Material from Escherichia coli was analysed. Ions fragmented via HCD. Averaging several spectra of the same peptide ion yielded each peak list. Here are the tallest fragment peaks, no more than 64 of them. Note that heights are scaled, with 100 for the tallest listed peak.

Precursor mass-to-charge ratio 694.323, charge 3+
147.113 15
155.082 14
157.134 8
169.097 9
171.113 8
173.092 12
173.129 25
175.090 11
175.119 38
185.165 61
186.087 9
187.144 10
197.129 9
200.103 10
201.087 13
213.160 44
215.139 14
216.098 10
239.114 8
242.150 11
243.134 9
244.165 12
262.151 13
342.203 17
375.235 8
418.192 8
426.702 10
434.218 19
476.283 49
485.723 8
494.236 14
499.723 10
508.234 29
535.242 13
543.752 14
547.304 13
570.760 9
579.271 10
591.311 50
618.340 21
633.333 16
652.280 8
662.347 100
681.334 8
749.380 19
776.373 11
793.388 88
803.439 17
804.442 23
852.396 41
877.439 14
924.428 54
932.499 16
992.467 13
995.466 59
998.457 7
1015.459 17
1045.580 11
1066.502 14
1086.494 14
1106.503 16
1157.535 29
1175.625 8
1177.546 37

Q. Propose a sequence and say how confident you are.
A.
1. TVTHNQGNYAAMMADTISR (confident, 99%)

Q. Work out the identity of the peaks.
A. 662.347 -> y6, 793.388 -> y7, 995.466 -> y9, 924.428 -> y8, 591.311 -> y5, 476.283 -> y4, 852.396 -> b8, 175.119 -> y1, 1157.535 -> b11, 508.234 -> b9++, 173.129 -> a2, 1015.459 -> b9, 1066.502 -> y10, 543.752 -> b10++, 215.139 -> TI internal, 1086.494 -> b10, 262.151 -> y2, 499.723 -> b9-NH3++, 579.271 -> b11++, 426.702 -> b8++, 187.144 -> TI-CO internal, 186.087 -> QG internal, 570.760 -> b11-NH3++, 197.129 -> TI-H2O internal, 375.235 -> y3, 418.192 -> b8-NH3++, 681.334 -> b6, 239.114 -> TH internal

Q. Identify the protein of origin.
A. Glycine betaine/proline betaine-binding periplasmic protein (proX, P0AFM2), residues 179 to 197.

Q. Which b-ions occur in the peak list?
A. b6, b8, b9, b10 and b11.

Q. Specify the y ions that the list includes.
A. y1, y2, y3, y4, y5, y6, y7, y8, y9 and y10.

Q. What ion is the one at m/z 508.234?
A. The peak at m/z 508.234 comes from b9++, that is, the first 9 residues (TVTHNQGNY), charge 2+.